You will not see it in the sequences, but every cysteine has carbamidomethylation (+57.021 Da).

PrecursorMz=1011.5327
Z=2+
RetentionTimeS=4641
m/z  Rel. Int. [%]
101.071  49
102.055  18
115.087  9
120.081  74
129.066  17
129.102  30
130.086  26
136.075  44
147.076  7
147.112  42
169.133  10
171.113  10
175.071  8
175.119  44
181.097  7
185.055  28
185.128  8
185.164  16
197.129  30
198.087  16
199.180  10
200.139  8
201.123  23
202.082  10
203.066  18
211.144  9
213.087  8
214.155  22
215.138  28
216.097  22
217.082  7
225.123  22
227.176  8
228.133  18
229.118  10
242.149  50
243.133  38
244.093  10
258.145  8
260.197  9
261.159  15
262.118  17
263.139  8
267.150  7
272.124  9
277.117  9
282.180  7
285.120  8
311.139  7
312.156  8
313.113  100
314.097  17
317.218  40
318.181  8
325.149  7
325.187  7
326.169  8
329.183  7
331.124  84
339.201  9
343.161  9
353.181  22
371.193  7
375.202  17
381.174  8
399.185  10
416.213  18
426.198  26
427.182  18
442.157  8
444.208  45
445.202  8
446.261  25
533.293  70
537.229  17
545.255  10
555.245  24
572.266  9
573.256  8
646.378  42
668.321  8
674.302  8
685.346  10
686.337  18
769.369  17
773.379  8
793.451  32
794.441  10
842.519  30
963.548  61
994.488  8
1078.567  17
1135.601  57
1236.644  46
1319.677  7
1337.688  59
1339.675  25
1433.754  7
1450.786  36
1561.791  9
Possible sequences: {"DSQLQLTTGN[+0.9840]GLFLSEGLK": "almost certain"}
Modifications: deamidation on N10
Calculated mass: 2021.0317 Da
Error: +9.5 ppm
Explained intensity: 69%
Cleavages seen: 16 of 18
Taxon: Homo sapiens
Precursor neutral mass: 2021.051 Da
Order not fixed by the main ion series: D1-S2, G11-L12
Marked peaks: 101.07 -> Q immonium, 102.06 -> E immonium, 120.08 -> F immonium, 129.10 -> y1-H2O, 130.09 -> y1-NH3, 147.11 -> y1, 171.11 -> int(GL), 175.07 -> a2, 185.06 -> b2-H2O, 197.13 -> int(LT-H2O), 198.09 -> int(SQ-H2O), 201.12 -> int(LS), 203.07 -> b2, 214.16 -> int(QL-CO), 215.14 -> int(LT), 216.10 -> int(SQ), 217.08 -> int(SE), 242.15 -> int(QL), 260.20 -> y2, 261.16 -> int(LF), 313.11 -> b3-H2O, 314.10 -> b3-NH3, 317.22 -> y3, 318.18 -> int(GLF), 329.18 -> int(SQL), 331.12 -> b3, 343.16 -> int(GN[+0.9840]GL), 416.21 -> a4, 426.20 -> b4-H2O, 427.18 -> b4-NH3, 444.21 -> b4, 446.26 -> y4, 533.29 -> y5, 555.25 -> b5-NH3, 572.27 -> b5, 646.38 -> y6, 668.32 -> b6-NH3, 685.35 -> b6, 769.37 -> b7-NH3, 793.45 -> y7, 963.55 -> y9, 1078.57 -> y10, 1135.60 -> y11, 1236.64 -> y12, 1319.68 -> y13-H2O, 1337.69 -> y13, 1433.75 -> y14-NH3, 1450.79 -> y14, 1561.79 -> y15-NH3

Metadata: Sample organism: Homo sapiens. Sample details: method: Q Exactive, nanoUPLC C18, data-dependent MS/MS; material: archaeological dental calculus; extract: FASP tryptic peptides. The technique used to fragment the peptides was HCD.